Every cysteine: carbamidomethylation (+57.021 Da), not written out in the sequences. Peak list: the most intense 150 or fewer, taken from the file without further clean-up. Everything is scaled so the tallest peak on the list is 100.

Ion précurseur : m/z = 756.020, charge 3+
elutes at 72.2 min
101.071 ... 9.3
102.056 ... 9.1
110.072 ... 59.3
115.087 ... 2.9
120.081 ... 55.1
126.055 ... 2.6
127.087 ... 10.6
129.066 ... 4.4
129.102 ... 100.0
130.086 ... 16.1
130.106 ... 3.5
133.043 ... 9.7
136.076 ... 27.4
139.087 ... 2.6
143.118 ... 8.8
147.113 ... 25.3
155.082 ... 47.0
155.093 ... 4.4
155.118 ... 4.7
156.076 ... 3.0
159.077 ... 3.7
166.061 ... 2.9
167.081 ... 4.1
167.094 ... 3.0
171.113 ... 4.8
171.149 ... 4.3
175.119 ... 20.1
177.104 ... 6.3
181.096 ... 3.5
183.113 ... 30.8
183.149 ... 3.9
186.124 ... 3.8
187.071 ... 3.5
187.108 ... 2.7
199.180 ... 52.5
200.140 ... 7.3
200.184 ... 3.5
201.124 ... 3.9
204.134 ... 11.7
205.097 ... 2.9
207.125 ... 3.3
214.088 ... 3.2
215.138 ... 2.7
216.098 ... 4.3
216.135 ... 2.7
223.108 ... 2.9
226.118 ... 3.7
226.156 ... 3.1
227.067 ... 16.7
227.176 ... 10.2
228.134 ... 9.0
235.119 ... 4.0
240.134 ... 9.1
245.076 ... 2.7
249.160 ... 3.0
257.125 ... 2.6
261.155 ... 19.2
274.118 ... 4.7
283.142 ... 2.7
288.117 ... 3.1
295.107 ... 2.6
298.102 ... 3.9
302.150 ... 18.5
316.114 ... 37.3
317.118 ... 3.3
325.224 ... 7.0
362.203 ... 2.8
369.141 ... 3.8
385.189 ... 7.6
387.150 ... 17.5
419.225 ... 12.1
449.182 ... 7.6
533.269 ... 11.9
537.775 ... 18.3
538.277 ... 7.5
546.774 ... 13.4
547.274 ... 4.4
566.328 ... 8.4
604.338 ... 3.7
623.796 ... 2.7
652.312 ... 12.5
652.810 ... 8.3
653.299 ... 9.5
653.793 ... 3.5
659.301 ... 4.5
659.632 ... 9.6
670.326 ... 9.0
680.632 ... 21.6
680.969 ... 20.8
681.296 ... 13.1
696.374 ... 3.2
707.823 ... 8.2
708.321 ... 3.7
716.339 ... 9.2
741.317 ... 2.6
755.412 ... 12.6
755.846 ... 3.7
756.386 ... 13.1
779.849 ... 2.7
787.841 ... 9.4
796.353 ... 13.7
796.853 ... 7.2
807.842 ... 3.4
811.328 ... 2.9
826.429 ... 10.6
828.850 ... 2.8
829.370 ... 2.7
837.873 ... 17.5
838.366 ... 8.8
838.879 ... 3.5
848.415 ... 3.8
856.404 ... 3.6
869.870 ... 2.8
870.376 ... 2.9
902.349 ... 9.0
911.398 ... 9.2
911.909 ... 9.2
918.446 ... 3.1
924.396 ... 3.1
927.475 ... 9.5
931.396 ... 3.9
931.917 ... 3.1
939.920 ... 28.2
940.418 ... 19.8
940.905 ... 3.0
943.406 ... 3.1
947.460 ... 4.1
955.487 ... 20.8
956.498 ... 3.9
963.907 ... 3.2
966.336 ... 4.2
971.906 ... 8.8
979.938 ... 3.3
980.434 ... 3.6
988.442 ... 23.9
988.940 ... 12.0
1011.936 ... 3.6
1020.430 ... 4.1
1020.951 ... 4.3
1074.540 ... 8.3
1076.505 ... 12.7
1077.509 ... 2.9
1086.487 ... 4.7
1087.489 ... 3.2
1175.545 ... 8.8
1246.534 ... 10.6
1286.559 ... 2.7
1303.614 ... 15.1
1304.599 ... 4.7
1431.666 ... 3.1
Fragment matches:
y_1	147.11
y_2	204.13
y_3	261.16
y_4	362.20
y_5	419.23
y_6	533.27
y_7	670.33
y_8	826.43
y_9	927.48
y_10	1074.54
y_10++	537.78
y_12++	623.80
y_13	1303.61
y_13++	652.31
y_14	1431.67
y_14++	716.34
y_15++	796.35
y_16++	869.87
y_17++	943.41
y_19+++	680.63
b_2	227.18
y_1-H2O	129.10
y_1-NH3	130.09
y_2-H2O	186.12
y_2-NH3	187.11
y_7-NH3	653.30
y_14-NH3++	707.82
y_15-NH3++	787.84
y_16-CH4SO++	837.87
y_19-NH3++	1011.94
a_2	199.18
internal-GTG	216.10
internal-PGF	302.15
internal-PGFM[+15.9949]	449.18
Imm-Q	101.07
Imm-H	110.07
Imm-F	120.08
Imm-C(cam)	133.04
y_1-H2O iso1	130.11
a_2 iso1	200.18
y_10++ iso1	538.28
y_13++ iso1	652.81
y_19+++ iso1	680.97
y_14-NH3++ iso1	708.32
y_15++ iso1	796.85
y_16++ iso1	870.38
Peptide call: IIPGFM[+15.9949]CQGGDFTRHNGTGGK
Confidence in the match: 99%
Next best: none close
Modified residues: oxidation on M6 | Molecular formula: C96H148N30O30S2 | Calculated monoisotopic mass: 2265.0419 Da | Matched intensity: 47% | Backbone bonds with an ion: 17 of 20 | Protein match: Peptidyl-prolyl cis-trans isomerase A (PPIA, P62937) | Protein's organism: Homo sapiens

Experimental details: Taxon: Homo sapiens. Sample conditions: material: peripheral blood mononuclear cells; treatment: untreated control; extract: cytoplasmic proteins; method: LC-MS/MS, Q Exactive. Cleavage enzyme: trypsin. Dissociation method: HCD.